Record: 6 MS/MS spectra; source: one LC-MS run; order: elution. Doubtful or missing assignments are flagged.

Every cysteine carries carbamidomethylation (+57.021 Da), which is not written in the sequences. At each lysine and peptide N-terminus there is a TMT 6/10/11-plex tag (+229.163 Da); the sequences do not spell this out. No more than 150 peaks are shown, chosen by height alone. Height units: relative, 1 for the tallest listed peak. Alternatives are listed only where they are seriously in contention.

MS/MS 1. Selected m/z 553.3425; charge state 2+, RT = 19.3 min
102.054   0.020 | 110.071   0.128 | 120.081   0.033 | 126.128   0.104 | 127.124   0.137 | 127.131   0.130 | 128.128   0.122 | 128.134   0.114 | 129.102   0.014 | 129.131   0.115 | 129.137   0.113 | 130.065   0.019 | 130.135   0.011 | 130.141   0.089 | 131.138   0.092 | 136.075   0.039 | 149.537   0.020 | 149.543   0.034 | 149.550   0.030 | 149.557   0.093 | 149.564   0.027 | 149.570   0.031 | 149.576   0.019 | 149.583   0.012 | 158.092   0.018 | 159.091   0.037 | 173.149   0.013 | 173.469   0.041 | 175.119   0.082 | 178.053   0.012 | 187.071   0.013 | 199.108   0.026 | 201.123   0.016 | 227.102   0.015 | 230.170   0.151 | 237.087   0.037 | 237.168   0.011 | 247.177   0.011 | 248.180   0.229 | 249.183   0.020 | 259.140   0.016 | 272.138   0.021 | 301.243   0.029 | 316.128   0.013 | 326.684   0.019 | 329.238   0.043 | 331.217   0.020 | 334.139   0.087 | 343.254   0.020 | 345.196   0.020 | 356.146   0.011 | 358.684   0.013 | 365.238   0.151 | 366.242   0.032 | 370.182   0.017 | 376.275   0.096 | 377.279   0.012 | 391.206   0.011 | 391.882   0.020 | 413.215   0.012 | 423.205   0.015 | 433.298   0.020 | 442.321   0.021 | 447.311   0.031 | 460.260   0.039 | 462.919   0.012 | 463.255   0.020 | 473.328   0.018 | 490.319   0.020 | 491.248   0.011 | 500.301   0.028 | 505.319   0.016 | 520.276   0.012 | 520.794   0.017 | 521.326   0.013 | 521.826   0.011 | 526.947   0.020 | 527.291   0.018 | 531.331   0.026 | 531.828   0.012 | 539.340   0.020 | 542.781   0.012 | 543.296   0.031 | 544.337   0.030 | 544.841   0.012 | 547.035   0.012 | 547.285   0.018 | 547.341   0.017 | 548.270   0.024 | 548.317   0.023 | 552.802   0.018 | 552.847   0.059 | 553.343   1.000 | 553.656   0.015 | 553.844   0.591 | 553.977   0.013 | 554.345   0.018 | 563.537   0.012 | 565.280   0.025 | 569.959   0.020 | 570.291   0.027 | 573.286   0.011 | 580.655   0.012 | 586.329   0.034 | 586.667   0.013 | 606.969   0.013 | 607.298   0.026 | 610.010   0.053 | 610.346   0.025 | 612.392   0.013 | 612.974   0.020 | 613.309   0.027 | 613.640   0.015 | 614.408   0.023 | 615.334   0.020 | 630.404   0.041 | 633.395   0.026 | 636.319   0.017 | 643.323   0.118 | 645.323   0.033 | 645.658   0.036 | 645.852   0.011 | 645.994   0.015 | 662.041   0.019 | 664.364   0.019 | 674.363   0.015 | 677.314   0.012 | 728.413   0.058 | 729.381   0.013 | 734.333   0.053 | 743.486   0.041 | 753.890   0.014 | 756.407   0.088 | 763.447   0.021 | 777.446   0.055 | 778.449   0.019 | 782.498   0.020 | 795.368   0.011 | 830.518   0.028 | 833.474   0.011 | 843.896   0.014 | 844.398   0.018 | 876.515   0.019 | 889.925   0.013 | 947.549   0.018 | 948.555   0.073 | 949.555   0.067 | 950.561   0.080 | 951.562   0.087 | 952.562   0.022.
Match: VLSTLSTR
Estimated confidence: probable
Bonds covered: 6 of 7
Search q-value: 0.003
Precursor neutral mass: 1104.670 Da
Peak annotations: prec++ (553.343), prec++ iso1 (553.844), intact tag (230.170), reporter ion (127.124), reporter ion (127.131), reporter ion (128.128), reporter ion (129.131), reporter ion (128.134), reporter ion (129.137), reporter ion (126.128), reporter ion (131.138), reporter ion (130.141), y1+ (175.119), y7+ (777.446), b1+ (329.238), b5+ (743.486), b4+ (630.404), prec-H2O++ (544.337), a1+ (301.243), b6+ (830.518), b2+ (442.321), y6+ (664.364), y7+ iso1 (778.449), prec++ iso2 (554.345), y1-NH3+ (158.092), y2-NH3+ (259.140), b4-H2O+ (612.392), prec-H2O++ iso1 (544.841), reporter ion (130.135)

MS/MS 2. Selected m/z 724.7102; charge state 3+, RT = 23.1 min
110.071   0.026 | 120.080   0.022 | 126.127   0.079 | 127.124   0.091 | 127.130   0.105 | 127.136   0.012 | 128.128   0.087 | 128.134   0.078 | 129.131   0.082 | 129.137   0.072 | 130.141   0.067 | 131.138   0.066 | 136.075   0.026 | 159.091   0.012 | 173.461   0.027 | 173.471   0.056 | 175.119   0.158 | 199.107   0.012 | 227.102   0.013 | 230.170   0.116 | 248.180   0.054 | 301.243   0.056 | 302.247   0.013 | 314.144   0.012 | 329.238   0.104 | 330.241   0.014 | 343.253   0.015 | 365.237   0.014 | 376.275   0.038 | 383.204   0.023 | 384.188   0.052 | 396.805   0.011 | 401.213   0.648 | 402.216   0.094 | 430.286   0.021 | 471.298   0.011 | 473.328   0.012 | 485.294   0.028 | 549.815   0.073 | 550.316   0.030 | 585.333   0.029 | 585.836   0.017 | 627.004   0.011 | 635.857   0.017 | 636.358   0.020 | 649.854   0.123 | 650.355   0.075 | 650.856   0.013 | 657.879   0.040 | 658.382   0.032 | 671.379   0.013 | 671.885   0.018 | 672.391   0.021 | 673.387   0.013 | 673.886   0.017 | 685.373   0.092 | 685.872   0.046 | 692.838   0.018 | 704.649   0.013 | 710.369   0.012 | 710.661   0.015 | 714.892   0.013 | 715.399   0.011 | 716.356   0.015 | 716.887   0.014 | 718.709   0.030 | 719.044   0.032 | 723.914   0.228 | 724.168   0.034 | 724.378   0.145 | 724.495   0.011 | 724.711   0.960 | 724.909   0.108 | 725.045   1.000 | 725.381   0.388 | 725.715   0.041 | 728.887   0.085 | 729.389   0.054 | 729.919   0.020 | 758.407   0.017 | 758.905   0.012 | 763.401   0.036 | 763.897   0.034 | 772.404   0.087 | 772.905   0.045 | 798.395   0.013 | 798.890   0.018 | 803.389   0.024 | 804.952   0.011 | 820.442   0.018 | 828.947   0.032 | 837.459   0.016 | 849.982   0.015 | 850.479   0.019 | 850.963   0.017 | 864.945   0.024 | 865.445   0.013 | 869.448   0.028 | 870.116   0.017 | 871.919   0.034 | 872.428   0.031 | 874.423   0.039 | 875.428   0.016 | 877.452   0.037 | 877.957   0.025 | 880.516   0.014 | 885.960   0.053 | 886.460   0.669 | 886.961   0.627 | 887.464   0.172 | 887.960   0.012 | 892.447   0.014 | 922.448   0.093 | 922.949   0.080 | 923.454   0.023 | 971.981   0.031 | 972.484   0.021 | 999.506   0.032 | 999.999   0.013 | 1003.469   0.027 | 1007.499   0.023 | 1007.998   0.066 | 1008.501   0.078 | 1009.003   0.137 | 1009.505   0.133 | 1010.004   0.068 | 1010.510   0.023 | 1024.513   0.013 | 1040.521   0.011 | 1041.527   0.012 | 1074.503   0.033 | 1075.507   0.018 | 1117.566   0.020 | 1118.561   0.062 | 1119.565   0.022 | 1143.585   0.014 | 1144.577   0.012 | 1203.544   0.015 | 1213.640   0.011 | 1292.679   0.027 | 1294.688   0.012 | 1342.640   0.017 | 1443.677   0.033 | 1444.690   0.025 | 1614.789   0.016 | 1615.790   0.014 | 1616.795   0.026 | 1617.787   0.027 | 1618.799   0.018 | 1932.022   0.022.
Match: unknown
Precursor neutral mass: 2171.109 Da

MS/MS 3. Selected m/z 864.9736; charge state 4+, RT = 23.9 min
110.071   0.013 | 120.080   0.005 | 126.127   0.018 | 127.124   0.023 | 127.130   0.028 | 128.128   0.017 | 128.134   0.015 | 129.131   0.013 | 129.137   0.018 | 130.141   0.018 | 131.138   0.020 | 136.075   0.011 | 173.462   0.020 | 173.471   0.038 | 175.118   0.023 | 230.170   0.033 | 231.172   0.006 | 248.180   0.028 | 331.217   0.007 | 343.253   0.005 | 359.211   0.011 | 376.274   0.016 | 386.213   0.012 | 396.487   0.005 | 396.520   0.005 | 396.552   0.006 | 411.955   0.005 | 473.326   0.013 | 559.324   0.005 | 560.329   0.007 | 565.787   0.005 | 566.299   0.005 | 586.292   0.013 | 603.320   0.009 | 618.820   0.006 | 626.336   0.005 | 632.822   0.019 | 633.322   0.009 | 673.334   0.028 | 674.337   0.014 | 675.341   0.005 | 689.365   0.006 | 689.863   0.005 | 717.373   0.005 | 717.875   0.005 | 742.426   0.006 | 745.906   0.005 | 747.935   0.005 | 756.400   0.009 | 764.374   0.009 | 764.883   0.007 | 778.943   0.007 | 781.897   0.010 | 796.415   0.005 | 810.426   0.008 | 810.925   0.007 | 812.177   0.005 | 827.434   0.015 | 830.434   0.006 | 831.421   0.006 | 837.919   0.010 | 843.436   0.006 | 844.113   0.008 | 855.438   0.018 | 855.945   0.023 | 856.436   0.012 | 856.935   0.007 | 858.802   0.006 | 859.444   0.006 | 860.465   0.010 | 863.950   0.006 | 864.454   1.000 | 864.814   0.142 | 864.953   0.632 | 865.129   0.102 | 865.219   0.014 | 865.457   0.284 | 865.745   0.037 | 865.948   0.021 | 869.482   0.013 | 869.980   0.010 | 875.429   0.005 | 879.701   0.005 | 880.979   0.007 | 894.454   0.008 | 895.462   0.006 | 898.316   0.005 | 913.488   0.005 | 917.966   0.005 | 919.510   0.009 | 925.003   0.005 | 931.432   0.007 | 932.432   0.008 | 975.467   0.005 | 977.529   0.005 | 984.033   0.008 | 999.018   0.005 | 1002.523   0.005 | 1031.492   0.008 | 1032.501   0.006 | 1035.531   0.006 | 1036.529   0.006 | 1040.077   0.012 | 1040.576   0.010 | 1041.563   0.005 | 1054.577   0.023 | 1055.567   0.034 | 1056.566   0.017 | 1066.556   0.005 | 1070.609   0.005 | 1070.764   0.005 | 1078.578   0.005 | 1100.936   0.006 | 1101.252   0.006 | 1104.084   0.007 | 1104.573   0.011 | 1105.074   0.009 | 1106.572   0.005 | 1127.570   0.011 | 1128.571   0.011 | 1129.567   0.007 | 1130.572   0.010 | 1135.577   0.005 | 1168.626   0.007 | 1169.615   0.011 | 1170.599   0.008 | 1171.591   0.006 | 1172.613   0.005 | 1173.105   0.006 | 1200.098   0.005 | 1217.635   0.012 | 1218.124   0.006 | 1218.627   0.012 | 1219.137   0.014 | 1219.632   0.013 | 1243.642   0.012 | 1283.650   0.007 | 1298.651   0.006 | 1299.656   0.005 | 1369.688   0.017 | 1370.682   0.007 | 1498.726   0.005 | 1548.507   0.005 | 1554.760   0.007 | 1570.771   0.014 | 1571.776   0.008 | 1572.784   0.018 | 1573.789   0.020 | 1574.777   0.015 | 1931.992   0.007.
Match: unassigned
Precursor neutral mass: 3455.865 Da

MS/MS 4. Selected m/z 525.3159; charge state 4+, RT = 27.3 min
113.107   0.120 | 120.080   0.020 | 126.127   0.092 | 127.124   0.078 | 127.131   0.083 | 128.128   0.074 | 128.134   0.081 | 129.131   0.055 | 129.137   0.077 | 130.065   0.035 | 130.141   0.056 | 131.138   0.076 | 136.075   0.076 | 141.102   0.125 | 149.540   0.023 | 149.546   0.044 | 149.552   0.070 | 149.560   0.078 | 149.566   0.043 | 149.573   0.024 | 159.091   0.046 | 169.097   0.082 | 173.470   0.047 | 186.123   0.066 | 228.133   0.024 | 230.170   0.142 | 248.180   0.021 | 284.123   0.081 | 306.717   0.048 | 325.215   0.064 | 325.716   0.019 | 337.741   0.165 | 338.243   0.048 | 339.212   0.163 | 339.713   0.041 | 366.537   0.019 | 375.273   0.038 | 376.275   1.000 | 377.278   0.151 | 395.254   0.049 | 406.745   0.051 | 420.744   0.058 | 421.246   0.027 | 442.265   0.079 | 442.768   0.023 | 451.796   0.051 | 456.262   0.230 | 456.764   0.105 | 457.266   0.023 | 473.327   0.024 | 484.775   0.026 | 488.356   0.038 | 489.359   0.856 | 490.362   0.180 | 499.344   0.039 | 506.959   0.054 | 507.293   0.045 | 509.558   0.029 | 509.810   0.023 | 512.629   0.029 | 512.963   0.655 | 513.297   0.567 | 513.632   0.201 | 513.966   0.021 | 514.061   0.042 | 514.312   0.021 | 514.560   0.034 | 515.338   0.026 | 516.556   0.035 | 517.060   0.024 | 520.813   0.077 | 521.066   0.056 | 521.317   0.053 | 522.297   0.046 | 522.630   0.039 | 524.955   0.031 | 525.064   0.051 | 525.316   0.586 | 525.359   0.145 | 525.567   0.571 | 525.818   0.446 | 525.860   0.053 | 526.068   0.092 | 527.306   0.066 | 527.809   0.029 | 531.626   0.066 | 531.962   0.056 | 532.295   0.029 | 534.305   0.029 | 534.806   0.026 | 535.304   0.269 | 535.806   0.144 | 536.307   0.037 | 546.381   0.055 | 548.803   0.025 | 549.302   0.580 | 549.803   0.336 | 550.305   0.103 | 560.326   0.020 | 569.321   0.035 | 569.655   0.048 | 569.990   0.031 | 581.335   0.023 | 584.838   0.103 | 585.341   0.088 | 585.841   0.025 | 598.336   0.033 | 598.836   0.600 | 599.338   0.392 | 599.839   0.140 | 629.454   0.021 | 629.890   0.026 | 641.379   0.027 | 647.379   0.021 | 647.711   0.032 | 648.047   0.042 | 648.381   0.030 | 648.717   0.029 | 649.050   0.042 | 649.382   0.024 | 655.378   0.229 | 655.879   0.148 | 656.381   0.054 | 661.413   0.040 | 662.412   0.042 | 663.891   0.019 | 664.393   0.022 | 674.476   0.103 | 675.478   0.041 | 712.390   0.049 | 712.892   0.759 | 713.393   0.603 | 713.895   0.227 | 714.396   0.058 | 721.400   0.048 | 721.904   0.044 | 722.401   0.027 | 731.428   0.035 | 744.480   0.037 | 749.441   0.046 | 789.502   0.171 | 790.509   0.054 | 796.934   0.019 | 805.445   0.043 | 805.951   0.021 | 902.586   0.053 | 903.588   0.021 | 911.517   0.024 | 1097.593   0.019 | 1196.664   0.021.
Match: unassigned
Precursor neutral mass: 2097.234 Da

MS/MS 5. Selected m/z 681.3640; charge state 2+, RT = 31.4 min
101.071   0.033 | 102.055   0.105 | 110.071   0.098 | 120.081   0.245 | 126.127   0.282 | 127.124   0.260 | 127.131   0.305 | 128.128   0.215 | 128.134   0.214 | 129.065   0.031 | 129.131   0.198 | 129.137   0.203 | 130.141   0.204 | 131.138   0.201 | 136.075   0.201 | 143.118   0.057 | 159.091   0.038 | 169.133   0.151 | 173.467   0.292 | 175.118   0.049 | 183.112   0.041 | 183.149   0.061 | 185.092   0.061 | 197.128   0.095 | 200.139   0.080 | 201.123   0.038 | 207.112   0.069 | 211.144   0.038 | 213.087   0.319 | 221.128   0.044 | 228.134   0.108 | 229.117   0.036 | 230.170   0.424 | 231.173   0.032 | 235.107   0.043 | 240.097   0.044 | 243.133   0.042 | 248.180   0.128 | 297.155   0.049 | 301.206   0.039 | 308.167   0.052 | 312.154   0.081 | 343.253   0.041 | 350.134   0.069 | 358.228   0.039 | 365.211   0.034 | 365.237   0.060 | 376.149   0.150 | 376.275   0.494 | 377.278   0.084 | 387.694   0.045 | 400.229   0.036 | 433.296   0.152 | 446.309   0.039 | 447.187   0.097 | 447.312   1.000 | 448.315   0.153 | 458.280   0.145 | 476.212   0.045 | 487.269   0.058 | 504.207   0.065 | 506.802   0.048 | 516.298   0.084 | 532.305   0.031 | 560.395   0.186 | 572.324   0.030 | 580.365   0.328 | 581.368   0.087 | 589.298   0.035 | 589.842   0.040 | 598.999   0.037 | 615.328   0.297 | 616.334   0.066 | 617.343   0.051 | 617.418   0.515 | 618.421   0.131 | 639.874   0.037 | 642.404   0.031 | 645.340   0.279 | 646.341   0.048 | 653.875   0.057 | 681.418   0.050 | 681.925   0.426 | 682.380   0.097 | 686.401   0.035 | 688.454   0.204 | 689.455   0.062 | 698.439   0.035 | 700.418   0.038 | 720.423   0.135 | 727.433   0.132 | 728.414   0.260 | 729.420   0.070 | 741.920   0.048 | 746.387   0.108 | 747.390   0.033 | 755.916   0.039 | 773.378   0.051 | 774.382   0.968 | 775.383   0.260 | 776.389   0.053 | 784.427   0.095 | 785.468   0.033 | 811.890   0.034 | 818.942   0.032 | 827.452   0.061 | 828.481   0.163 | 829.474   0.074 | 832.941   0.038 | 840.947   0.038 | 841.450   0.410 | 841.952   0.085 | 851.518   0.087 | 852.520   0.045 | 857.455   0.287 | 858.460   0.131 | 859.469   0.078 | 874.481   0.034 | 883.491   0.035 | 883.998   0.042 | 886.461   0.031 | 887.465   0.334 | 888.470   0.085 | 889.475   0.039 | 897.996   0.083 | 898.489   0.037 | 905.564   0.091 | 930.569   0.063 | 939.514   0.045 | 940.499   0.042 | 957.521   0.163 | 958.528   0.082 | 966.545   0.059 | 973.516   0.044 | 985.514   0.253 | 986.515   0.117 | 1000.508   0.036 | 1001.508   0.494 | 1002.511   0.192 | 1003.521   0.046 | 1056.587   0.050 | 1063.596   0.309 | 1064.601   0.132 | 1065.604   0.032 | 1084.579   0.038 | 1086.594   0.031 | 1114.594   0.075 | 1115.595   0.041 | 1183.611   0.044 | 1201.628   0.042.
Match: no reliable match
Precursor neutral mass: 1360.713 Da
Several fragments fit a peptide of similar m/z: ATNEEINISFDPVPDYAGIAK [z=4] - y1+ (376.275), y2+ (447.312), b3+ (516.298), y3+ (560.395), y4+ (617.418), b4+ (645.340), y5+ (688.454), b5+ (774.382), y6+ (851.518), b6+ (887.465), y7+ (966.545), b7+ (1001.508), y8+ (1063.596), b8+ (1114.594), b9+ (1201.628)

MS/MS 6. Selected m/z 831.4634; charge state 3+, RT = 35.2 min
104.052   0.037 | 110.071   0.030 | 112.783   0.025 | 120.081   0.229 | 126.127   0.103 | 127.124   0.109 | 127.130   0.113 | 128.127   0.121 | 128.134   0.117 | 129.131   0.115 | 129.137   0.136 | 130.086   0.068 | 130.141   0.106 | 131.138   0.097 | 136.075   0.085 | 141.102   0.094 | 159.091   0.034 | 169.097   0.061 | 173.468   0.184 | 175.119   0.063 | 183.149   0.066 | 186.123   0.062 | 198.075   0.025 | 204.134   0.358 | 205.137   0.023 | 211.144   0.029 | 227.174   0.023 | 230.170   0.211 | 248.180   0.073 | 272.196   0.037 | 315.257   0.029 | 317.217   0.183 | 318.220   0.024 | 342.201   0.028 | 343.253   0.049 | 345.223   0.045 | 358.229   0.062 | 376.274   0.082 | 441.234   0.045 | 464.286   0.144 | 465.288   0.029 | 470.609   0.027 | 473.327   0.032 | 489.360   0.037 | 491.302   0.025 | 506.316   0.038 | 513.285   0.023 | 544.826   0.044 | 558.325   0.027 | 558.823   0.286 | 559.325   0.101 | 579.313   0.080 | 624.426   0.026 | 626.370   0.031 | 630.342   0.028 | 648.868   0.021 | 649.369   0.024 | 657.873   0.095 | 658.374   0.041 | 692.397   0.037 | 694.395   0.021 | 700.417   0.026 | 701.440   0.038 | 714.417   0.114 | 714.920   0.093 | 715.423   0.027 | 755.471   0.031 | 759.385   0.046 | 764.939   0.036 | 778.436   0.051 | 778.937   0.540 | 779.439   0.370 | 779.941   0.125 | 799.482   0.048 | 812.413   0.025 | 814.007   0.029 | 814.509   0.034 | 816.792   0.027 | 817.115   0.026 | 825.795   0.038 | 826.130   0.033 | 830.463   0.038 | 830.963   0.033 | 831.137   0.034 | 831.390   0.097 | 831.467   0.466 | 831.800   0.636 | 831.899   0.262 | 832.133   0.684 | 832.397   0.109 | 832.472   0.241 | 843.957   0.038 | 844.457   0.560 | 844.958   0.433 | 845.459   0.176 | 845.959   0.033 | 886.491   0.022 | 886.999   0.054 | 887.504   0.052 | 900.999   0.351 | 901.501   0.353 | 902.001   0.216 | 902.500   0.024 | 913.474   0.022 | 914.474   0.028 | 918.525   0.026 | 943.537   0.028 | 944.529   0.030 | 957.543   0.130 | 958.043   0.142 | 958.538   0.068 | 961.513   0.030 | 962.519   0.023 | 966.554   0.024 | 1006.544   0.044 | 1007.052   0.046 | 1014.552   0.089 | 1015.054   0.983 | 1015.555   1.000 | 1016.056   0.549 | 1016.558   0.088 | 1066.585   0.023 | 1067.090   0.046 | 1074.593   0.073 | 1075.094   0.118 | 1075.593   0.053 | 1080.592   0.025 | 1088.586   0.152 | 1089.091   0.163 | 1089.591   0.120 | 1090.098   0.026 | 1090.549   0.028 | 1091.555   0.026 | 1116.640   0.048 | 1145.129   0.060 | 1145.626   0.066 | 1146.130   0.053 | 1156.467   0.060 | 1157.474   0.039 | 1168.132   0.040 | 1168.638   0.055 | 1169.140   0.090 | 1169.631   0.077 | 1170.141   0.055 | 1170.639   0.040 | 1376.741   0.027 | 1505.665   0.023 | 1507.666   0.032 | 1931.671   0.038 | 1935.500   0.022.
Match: unknown
Precursor neutral mass: 2491.368 Da

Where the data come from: The sample is from Thermochaetoides thermophila. Conditions of this sample: strain: CGMCC 3.17990; material: mycelium; medium: CCM medium; time: 3 days growth; temperature: 30, 50 and 55 °C mixed in one TMT set; fraction: 15. Protease: trypsin. The fragmentation method was HCD, and the measurements were made on Q Exactive Plus.